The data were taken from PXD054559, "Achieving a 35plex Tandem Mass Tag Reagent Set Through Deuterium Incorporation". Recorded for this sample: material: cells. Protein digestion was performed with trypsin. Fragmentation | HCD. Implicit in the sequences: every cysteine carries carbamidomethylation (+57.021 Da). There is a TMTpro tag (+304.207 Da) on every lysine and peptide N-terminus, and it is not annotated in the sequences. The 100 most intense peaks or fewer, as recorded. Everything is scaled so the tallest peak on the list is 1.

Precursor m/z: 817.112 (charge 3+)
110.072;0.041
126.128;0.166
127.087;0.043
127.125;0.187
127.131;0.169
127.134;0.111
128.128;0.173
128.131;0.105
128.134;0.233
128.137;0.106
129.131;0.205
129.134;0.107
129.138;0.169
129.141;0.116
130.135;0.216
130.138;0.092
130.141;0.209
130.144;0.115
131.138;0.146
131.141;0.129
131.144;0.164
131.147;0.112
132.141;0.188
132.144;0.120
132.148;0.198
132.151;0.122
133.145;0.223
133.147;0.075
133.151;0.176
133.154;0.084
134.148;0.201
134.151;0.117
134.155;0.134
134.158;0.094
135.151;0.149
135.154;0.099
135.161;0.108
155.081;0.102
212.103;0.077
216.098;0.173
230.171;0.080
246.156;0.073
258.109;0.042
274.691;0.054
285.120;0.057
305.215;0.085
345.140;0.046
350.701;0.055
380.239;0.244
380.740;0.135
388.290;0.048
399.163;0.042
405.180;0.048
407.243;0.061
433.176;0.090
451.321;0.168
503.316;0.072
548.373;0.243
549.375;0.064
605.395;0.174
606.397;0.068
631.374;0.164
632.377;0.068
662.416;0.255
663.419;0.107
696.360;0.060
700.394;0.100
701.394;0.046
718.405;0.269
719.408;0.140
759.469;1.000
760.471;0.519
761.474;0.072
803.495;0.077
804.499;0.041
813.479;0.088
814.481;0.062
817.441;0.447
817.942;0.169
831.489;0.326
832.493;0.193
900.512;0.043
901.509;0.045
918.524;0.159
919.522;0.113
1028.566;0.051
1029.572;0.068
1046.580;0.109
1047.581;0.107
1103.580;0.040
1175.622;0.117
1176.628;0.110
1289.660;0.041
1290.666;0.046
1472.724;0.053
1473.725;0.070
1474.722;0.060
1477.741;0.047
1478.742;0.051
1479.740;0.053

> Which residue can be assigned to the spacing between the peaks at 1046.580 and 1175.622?
The residue matching the gap of 129.042 is glutamate (E), residue mass 129.043.

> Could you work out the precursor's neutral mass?
2448.314 Da. Working: subtract the proton mass 1.00728 from the m/z, then multiply by 3.

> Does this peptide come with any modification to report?
No reportable modification.

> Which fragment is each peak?
126.128 tag reporter | 127.087 int PG-CO | 127.125 tag reporter | 127.131 tag reporter | 127.134 tag reporter | 128.128 tag reporter | 128.131 tag reporter | 128.134 tag reporter | 128.137 tag reporter | 129.131 tag reporter | 129.134 tag reporter | 129.138 tag reporter | 129.141 tag reporter | 130.135 tag reporter | 130.138 tag reporter | 130.141 tag reporter | 130.144 tag reporter | 131.138 tag reporter | 131.141 tag reporter | 131.144 tag reporter | 131.147 tag reporter | 132.141 tag reporter | 132.144 tag reporter | 132.148 tag reporter | 132.151 tag reporter | 133.145 tag reporter | 133.147 tag reporter | 133.151 tag reporter | 133.154 tag reporter | 134.148 tag reporter | 134.151 tag reporter | 134.155 tag reporter | 134.158 tag reporter | 135.151 tag reporter | 135.154 tag reporter | 135.161 tag reporter | 155.081 int PG | 212.103 int PGG | 216.098 int QS | 258.109 int QE | 274.691 y2++ | 305.215 tag ion | 345.140 int SQE | 380.239 y5++ | 380.740 y5++ isotope | 451.321 y1 | 503.316 b2 | 548.373 y2 | 549.375 y2 isotope | 605.395 y3 | 606.397 y3 isotope | 631.374 b3 | 632.377 b3 isotope | 662.416 y4 | 663.419 y4 isotope | 700.394 b4-H2O | 701.394 b4-H2O isotope | 718.405 b4 | 719.408 b4 isotope | 759.469 y5 | 760.471 y5 isotope | 761.474 y5 2nd isotope | 803.495 a5 | 804.499 a5 isotope | 813.479 b5-H2O | 814.481 b5-H2O isotope | 831.489 b5 | 832.493 b5 isotope | 900.512 b6-H2O | 901.509 b6-H2O isotope | 918.524 b6 | 919.522 b6 isotope | 1028.566 b7-H2O | 1046.580 b7 | 1047.581 b7 isotope | 1175.622 b8 | 1176.628 b8 isotope | 1289.660 b9 | 1290.666 b9 isotope

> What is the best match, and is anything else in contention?
PTQSISQENTNSVPGGPK [99%]

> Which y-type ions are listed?
y1, y2, y3, y4 and y5.

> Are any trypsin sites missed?
Missed cleavages: none.